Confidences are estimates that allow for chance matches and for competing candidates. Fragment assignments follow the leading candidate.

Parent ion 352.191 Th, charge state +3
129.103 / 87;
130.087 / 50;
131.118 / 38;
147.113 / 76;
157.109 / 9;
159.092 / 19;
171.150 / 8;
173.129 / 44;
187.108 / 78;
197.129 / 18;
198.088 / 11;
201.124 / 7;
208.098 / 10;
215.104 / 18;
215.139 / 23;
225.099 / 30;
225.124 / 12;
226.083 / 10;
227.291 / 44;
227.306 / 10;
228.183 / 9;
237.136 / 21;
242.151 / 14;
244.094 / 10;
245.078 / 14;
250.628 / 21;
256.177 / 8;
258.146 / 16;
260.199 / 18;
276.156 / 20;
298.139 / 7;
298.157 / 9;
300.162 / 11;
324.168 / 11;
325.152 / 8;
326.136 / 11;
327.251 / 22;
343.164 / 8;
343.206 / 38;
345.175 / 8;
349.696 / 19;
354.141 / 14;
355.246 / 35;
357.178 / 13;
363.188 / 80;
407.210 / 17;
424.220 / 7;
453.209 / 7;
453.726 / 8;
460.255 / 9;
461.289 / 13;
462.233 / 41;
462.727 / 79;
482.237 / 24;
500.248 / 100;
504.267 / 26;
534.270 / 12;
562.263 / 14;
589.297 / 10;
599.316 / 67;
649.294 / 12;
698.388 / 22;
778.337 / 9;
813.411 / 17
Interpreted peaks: y1-H2O+ at 129.103; y1-NH3+ at 130.087; y1+ at 147.113; internal-DV-CO at 187.108; internal-DV at 215.104; internal-HS at 225.099; b2-NH3+ at 225.124; internal-VH at 237.136; b2+ at 242.151; internal-QD at 244.094; y4++ at 250.628; y2-H2O+ at 258.146; y2+ at 276.156; y5++ at 300.162; internal-VHS at 324.168; internal-QDV at 343.164; y3-H2O+ at 345.175; y6++ at 349.696; internal-HSE at 354.141; b3+ at 357.178; y3+ at 363.188; y7++ at 407.210; internal-VHSE at 453.209; y8-H2O++ at 462.233; y8-NH3++ at 462.727; y4-H2O+ at 482.237; y4+ at 500.248; y5+ at 599.316; y6+ at 698.388; y7+ at 813.411
Sequences that fit:
1. LQDVVHSEK (confident)
Modified residues: none; Chemical formula: C45H75N13O16; Calculated monoisotopic mass: 1053.5455 Da; Bonds covered: 7 of 8; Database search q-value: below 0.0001; Precursor neutral mass: 1053.551 Da; Residues the ladder does not order: L1-Q2

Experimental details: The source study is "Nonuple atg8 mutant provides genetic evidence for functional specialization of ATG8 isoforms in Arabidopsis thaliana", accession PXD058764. Origin (species): Arabidopsis thaliana. Sample conditions: strain: Col-0; material: seedlings, 7-day-old; extract: streptavidin pull-down of biotinylated proteins, on-bead trypsin digest. Cleavage enzyme: trypsin. The mass spectrometer used was Orbitrap Exploris 480, with HCD as the fragmentation method.